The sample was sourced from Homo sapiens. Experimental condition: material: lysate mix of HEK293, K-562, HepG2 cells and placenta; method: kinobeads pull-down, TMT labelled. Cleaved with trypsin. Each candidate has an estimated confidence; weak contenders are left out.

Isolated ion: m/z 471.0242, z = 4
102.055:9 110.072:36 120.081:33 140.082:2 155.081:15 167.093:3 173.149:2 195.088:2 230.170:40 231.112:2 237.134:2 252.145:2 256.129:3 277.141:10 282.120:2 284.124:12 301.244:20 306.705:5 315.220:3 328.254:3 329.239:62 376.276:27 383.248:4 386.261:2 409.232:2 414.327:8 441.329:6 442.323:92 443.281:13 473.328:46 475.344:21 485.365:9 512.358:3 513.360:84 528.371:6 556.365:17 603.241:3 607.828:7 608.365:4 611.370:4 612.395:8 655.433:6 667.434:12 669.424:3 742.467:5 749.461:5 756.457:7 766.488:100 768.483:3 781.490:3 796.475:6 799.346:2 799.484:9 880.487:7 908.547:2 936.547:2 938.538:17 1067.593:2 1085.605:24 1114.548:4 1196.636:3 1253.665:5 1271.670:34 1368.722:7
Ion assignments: 376.276 is y1; 473.328 is y2; 315.220 is y3 2+; 766.488 is y4; 938.538 is y6; 1085.605 is y7; 607.828 is y8 2+; 1271.670 is y9; 1368.722 is y10; 329.239 is b1; 442.323 is b2; 513.360 is b3; 667.434 is b5; 796.475 is b6; 306.705 is y3-NH3 2+; 749.461 is y4-NH3; 1196.636 is y8-H2O; 1253.665 is y9-H2O; 301.244 is a1; 414.327 is a2; 485.365 is a3; 768.483 is a6; 155.081 is int(PG); 284.124 is int(PGE); 603.241 is int(PGEFGN(deam)); 102.055 is Imm-E; 110.072 is Imm-H; 120.081 is Imm-F; 230.170 is cleaved tag
Candidates, best first:
* (tmt)-VLAPGEFGN(deam)HRPK(tmt) - firm
Share of listed intensity explained: 81%
Bond coverage: 11 of 12
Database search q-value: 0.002
Protein: BMP-2-inducible protein kinase (BMP2K, Q9NSY1)